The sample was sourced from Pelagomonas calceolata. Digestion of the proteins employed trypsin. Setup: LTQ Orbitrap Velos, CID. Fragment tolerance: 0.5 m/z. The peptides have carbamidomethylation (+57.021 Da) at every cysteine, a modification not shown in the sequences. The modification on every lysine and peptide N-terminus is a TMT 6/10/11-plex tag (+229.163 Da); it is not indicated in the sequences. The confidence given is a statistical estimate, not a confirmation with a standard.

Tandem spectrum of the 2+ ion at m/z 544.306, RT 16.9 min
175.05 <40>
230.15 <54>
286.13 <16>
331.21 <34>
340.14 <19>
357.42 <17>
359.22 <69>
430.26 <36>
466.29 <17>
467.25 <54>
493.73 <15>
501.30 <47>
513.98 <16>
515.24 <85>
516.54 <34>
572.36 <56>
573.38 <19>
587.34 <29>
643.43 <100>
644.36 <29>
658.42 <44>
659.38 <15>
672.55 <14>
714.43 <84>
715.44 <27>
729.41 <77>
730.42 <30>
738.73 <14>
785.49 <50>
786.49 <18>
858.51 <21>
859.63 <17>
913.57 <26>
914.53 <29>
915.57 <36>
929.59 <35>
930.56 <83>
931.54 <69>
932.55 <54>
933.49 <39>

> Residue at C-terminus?
Arginine [R].

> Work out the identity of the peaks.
{"y(1) +R": 175.05, "y(6)": 587.34, "y(7) +A": 658.42, "y(8) +A": 729.41, "b(1) +E": 359.22, "b(2) +A": 430.26, "b(3) +A": 501.30, "b(4) +A": 572.36, "b(5) +A": 643.43, "b(6) +A": 714.43, "b(7) +A": 785.49, "b(8) +Q": 913.57, "y(2)-NH3": 286.13, "a(1)": 331.21, "b(4) iso1": 573.38, "b(5) iso1": 644.36, "y(7) iso1": 659.38, "b(6) iso1": 715.44, "y(8) iso1": 730.42, "b(7) iso1": 786.49}

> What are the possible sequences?
EAAAAAAQR, probability 99%